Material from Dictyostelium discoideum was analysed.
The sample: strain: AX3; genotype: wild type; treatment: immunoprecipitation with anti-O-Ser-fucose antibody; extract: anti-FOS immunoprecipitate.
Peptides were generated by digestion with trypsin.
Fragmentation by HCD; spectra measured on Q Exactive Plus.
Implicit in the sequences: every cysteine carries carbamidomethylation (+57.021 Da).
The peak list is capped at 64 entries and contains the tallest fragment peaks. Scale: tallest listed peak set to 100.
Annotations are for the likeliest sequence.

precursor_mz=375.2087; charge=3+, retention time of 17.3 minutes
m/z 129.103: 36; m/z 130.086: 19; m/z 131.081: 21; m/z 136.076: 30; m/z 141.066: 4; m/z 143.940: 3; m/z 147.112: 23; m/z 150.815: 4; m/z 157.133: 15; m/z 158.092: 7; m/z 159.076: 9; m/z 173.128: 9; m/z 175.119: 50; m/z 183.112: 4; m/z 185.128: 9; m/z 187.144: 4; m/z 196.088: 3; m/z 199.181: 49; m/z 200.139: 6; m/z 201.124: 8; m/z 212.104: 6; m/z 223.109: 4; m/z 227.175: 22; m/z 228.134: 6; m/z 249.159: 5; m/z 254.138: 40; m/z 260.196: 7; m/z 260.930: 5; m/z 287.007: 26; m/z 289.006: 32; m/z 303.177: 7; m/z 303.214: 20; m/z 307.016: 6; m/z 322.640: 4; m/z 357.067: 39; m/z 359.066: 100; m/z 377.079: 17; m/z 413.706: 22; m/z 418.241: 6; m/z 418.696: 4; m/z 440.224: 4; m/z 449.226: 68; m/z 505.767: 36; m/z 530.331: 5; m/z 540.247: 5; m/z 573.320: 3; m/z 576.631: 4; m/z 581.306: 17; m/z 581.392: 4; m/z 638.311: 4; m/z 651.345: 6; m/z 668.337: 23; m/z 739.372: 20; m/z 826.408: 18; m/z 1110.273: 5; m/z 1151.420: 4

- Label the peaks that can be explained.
  147.112 (y1 +K); 303.214 (y2 +R); 418.241 (y3 +D); 581.306 (y4 +Y); 668.337 (y5 +S); 739.372 (y6 +A); 826.408 (y7 +S); 413.706 (y7++); 449.226 (y8++ +A); 505.767 (y9++ +L); 227.175 (b2 +IL); 129.103 (y1-H2O); 130.086 (y1-NH3); 440.224 (y8-H2O++); 199.181 (a2); 131.081 (internal AS-CO); 141.066 (internal AS-H2O); 157.133 (internal LA-CO); 159.076 (internal AS); 185.128 (internal LA); 136.076 (Imm-Y)

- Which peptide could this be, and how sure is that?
  ILASASYDRK
Match probability: 0.99
Competing matches: n/a

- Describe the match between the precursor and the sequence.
  m/z calculated: 375.2084. Resulting error: +0.8 ppm.